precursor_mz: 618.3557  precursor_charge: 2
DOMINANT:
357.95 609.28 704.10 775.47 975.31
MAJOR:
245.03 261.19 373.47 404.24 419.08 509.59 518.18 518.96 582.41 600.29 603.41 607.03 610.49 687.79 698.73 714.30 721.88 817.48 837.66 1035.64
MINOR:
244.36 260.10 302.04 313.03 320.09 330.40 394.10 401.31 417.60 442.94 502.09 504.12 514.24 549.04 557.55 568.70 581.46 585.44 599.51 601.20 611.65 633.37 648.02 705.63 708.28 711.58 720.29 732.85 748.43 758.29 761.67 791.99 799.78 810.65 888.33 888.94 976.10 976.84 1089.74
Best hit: VTFAITVKDNK, 99%
Mods: none; Elemental formula: C56H94N14O17; Monoisotopic mass: 1234.6921 Da; Bonds covered: 8 of 10; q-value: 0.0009; Protein match: Lipoprotein, FMN-binding protein (lp_1070, F9UMN8); Taxon: Lactiplantibacillus plantarum; Observed mass: 1234.697 Da
Fragment annotation: 609.28 = precursor-H2O²⁺ | 704.10 = y6 | 817.48 = y7 | 261.19 = y2 | 518.18 = y9²⁺ | 1035.64 = y9 | 603.41 = y5 | 419.08 = b4 | 504.12 = y4 | 514.24 = b5-H2O | 1089.74 = b10 | 401.31 = b4-H2O | 633.37 = b6 | 888.33 = y8 | 320.09 = a3

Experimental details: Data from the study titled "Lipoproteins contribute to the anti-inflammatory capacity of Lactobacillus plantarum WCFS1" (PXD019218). Material from Lactiplantibacillus plantarum WCFS1 was analysed. The digest was prepared with trypsin. The instrument was LTQ Orbitrap, and the fragmentation method was CID. The fragment scans are low resolution (about ±0.5 m/z).